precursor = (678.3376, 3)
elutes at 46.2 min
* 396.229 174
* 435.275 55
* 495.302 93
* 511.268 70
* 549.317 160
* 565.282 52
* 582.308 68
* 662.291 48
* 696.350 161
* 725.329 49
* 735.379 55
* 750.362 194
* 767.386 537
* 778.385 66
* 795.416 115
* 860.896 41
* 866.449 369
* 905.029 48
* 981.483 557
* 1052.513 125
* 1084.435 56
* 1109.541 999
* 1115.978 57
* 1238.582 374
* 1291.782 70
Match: WNPLANVEGADVW[+31.9898]NFLR, very likely, 90%
Mods: dioxidation on W13 | Matched intensity: 89% | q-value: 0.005 | Measured neutral mass: 2031.991 Da | Order not fixed by the main ion series: W1-L4, F15-R17
Matched peaks: 396.229 is internal-NPLA, 435.275 is y3, 511.268 is b4, 549.317 is y4, 565.282 is b5-NH3, 582.308 is b5, 696.350 is b6, 750.362 is y5-NH3, 767.386 is y5, 778.385 is b7-NH3, 795.416 is b7, 866.449 is y6, 981.483 is b9, 1052.513 is b10, 1109.541 is y9, 1238.582 is y10

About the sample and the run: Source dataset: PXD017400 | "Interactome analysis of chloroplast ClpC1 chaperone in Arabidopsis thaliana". The sample derives from Arabidopsis thaliana. Conditions of this sample: material: rosette leaf, StrepTactin affinity eluate. Digestion of the proteins employed trypsin. The instrument used was Q Exactive.